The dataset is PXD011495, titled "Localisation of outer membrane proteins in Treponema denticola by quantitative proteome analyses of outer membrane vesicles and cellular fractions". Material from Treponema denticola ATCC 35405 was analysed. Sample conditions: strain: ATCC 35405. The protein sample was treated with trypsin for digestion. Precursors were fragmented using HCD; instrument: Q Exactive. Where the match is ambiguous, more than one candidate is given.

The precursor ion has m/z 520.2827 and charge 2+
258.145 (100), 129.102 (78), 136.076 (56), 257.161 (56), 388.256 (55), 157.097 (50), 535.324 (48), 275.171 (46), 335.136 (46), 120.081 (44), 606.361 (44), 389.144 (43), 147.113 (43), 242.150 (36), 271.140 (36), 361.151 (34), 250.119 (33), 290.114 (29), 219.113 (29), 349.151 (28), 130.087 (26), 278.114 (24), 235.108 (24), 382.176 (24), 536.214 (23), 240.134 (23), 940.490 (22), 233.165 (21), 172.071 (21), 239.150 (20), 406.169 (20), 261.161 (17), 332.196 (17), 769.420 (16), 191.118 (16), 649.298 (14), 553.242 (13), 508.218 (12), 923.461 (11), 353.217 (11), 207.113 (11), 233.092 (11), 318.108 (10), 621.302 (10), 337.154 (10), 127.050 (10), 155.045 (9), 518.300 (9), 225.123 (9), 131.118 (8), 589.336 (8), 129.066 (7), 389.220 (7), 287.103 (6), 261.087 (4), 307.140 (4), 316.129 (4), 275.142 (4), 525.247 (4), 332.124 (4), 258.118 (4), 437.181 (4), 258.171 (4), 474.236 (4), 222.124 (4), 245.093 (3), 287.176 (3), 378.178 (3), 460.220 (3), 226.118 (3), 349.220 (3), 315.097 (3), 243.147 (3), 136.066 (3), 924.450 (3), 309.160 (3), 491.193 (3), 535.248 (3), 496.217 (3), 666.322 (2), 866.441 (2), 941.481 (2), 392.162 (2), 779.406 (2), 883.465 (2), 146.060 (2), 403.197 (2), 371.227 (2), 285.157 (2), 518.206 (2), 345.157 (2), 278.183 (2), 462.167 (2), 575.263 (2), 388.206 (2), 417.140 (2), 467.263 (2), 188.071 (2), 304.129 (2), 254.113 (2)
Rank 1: VGNYAFLQK (0.99)
PTMs: none; Calculated mass: 1038.5498 Da; Intensity explained: 73%; Cleavages seen: 8 of 8; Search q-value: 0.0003; Protein: Oligopeptidase F (pepF, Q73JD6); Species: Treponema denticola; Neutral mass: 1038.551 Da; Order taken from the database: none
Peaks accounted for:
imm. F 120.08
a2 129.10
y1-NH3 130.09
imm. Y 136.08
y1 147.11
b2 157.10
int GN 172.07
int AF-CO 191.12
int YA-CO 207.11
int AF 219.11
int FL-CO 233.17
int YA 235.11
int LQ 242.15
a3 243.15
int NY-CO 250.12
b3-NH3 254.11
y2-H2O 257.16
y2-NH3 258.15
int FL 261.16
b3 271.14
y2 275.17
int NY 278.11
int AFL 332.20
int GNY 335.14
int NYA 349.15
y3-NH3 371.23
int YAF 382.18
y3 388.26
int FLQ 389.22
int GNYA 406.17
int NYAF 496.22
y4-NH3 518.30
y4 535.32
y5-NH3 589.34
y5 606.36
y6 769.42
y7-NH3 866.44
y7 883.47
y8-NH3 923.46
y8 940.49